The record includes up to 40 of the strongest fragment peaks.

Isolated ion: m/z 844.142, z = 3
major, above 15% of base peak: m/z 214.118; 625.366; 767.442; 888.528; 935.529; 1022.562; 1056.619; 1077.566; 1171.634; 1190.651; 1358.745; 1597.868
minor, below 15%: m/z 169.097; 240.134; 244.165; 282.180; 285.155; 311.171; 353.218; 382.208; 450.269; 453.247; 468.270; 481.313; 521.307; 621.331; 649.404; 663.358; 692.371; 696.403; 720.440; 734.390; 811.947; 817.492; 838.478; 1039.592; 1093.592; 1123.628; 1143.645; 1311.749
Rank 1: AAAAPAPLAAKPAAPAPASPAAAPAAAAPK
Confidence: 0.99
Mods: none; Formula: C115H188N32O32; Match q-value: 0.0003; Protein match: Uncharacterized protein (CHLRE_03g167101v5, A0A2K3DWT3); Location: 256-285; Measured neutral mass: 2529.404 Da; Order not shown by the fragments: P7-K11, P12-A14, P15-A16, P24-A28, P29-K30
What each peak is: 1597.868 = y19, 935.529 = y11, 1358.745 = y16, 1190.651 = y14, 625.366 = y7, 1022.562 = y12, 214.118 = b3, 767.442 = y9, 696.403 = y8, 382.208 = b5, 521.307 = internal PAPLAA, 838.478 = y10, 1123.628 = y26^2, 311.171 = internal AAAP, 481.313 = internal PLAAK, 453.247 = b6, 353.218 = internal APLA, 240.134 = internal AAP, 169.097 = internal AP, 450.269 = internal PAPLA, 1039.592 = y24^2, 468.270 = y11^2, 285.155 = b4, 1093.592 = y13, 244.165 = y2, 282.180 = internal APL

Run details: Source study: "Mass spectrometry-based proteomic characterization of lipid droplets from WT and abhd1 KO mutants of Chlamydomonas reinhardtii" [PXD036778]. In terms of species, the sample is from Chlamydomonas reinhardtii. Proteins were cut into peptides with trypsin. Spectra from Q Exactive HF.